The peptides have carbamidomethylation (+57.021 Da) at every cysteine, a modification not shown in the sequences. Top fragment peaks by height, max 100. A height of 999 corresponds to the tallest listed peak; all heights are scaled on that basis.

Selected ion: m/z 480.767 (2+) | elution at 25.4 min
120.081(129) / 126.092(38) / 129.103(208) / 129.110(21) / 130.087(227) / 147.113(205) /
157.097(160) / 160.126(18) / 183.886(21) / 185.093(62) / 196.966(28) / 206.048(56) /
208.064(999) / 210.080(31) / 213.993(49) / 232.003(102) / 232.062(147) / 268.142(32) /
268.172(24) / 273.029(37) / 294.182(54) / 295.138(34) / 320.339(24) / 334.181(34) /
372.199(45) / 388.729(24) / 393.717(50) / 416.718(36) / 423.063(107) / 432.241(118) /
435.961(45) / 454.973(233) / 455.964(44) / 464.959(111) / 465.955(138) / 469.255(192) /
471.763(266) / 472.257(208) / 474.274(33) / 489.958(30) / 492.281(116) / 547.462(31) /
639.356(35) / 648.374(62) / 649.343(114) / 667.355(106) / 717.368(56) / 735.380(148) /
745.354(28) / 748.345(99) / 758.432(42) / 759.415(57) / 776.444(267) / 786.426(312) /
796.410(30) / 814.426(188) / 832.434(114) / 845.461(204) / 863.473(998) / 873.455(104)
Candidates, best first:
1. PSQRPTFK [99%]
PTMs: none; Chemical formula: C43H69N13O12; Matched intensity: 59%; Bonds covered: 5 of 7; Observed mass: 959.519 Da; Stretches of unproven order: Q3-R4, P5-T6
Peak identities: y1 (147.113), y2 (294.182), y4 (492.281), y6 (776.444), y6²⁺ (388.729), y7 (863.473), y7²⁺ (432.241), b2 (185.093), b4 (469.255), b6 (667.355), b6²⁺ (334.181), b7 (814.426), y1-H2O (129.103), y1-NH3 (130.087), y4-H2O (474.274), y6-H2O (758.432), y6-NH3 (759.415), y7-H2O (845.461), b3-H2O (295.138), b6-H2O (649.343), b7-H2O (796.410), a2 (157.097), a6 (639.356), a7 (786.426), parent-H2O²⁺ (471.763), parent-NH3²⁺ (472.257), int SQR (372.199), imm F (120.081)

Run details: Sample from Homo sapiens. Fragmentation | HCD.